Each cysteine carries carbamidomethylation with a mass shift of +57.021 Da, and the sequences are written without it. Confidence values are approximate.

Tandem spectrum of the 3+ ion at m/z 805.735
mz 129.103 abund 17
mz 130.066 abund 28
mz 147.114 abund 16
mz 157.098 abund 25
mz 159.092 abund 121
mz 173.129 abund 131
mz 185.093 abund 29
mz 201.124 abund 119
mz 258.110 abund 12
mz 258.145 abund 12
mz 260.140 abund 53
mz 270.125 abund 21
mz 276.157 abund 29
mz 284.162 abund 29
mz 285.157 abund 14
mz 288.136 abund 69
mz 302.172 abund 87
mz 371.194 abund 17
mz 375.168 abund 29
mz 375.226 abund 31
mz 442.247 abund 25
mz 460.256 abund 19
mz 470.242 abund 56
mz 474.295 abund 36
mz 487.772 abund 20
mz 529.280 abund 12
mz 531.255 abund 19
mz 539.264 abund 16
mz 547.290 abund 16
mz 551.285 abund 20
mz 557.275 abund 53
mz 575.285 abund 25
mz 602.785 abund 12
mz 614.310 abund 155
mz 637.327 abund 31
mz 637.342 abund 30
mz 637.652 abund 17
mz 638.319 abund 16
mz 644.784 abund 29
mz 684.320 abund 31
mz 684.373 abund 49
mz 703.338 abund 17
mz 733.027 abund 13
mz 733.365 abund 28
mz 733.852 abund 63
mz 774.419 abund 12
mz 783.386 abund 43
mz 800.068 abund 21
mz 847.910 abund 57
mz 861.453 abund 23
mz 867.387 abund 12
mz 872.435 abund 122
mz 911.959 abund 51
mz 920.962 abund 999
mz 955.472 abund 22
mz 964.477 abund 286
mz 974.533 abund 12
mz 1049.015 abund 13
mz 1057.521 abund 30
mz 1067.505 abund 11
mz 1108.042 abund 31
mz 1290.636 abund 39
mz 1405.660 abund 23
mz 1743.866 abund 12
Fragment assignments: y1 147.114; y2 276.157; y3 375.226; y4 474.295; y6 774.419; y7 861.453; y8 974.533; y8++ 487.772; y12 1290.636; y13 1405.660; y13++ 703.338; y16 1743.866; y16++ 872.435; y17++ 920.962; y18++ 964.477; y19++ 1057.521; y20++ 1108.042; b2 201.124; b3 302.172; b5 575.285; y1-H2O 129.103; y2-H2O 258.145; y17-H2O++ 911.959; y18-H2O++ 955.472; b3-H2O 284.162; b4-H2O 470.242; b5-H2O 557.275; a2 173.129; a5 547.290; precursor-NH3+++ 800.068; int(SP-CO) 157.098; int(SP) 185.093; int(TW-CO) 260.140; int(TW-H2O) 270.125; int(TW) 288.136; int(TWS) 375.168; int(PPLQD) 551.285; W immonium 159.092
Best hit: SLTWSPPLQDGGSDISHYVVEK (confident, 99%)
Mods: none; Share of listed intensity explained: 78%; Cleavages seen: 14 of 21; Taxon: Homo sapiens; Neutral mass: 2414.183 Da

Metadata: The sample was prepared from Homo sapiens. The sample: clinical group: histologically normal; time: adult; material: heart; extract: basic reversed-phase peptide fractionation; method: basic reversed-phase fractionation, LTQ Orbitrap Velos; fraction: 25. Fragmentation was done with HCD.